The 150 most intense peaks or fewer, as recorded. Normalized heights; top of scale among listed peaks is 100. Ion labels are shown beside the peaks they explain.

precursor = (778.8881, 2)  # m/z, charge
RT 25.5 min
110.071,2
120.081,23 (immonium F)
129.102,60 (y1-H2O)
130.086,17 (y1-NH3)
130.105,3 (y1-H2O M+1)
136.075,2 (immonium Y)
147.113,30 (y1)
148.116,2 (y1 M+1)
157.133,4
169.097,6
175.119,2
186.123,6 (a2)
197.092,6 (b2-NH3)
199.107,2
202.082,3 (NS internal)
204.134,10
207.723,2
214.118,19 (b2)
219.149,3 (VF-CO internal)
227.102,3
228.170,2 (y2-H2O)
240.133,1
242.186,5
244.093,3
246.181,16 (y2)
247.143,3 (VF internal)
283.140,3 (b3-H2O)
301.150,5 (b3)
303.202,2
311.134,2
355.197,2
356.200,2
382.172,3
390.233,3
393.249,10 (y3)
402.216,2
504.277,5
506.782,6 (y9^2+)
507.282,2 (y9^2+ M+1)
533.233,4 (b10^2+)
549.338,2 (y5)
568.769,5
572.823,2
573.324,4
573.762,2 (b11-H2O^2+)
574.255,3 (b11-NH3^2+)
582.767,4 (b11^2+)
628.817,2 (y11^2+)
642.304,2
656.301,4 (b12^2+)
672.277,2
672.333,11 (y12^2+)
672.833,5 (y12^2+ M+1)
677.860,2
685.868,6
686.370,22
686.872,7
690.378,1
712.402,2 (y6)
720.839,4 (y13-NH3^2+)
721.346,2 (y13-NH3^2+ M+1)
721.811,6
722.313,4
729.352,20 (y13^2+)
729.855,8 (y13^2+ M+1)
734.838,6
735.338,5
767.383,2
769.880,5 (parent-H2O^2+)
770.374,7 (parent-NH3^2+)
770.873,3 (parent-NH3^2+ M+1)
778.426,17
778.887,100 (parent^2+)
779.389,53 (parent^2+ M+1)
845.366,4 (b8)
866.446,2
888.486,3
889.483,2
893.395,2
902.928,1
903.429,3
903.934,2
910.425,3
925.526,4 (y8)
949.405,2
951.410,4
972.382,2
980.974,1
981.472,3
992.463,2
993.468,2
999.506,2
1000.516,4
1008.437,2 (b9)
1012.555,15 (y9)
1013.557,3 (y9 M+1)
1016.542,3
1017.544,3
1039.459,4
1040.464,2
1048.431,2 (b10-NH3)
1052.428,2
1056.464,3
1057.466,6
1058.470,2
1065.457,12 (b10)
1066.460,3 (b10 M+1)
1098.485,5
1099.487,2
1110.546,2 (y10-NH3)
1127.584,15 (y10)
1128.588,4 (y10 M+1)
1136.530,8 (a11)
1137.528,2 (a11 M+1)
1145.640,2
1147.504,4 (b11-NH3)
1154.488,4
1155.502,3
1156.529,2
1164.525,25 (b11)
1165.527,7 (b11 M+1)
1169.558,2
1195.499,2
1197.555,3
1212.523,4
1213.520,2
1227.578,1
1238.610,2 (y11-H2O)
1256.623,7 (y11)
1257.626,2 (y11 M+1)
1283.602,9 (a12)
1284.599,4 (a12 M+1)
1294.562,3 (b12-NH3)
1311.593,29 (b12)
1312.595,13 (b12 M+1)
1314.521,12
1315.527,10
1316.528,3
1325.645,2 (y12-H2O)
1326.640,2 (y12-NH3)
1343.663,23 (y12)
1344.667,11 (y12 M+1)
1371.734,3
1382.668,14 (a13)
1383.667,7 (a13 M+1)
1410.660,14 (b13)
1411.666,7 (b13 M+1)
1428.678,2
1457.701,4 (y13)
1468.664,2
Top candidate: VNSEDSGRYGVFVK
Assignment confidence: 99%
Other possibilities: none
Chemical formula: C68H105N19O23; Calculated monoisotopic mass: 1555.7631 Da; Error: -0.9 ppm; Matched intensity: 72%; Backbone bonds with an ion: 12 of 13; Source protein: Myomesin-3 (MYOM3, Q5VTT5); Protein positions: 1397-1410; Order taken from the database: G7-R8

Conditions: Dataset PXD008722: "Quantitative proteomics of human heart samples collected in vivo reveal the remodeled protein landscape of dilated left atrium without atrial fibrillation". Organism(s): Homo sapiens. Recorded for this sample: material: right atrium biopsy; clinical group: mitral valve regurgitation; fraction: 9. Protease used: trypsin. Fragmentation was carried out by HCD, with Q Exactive as the instrument.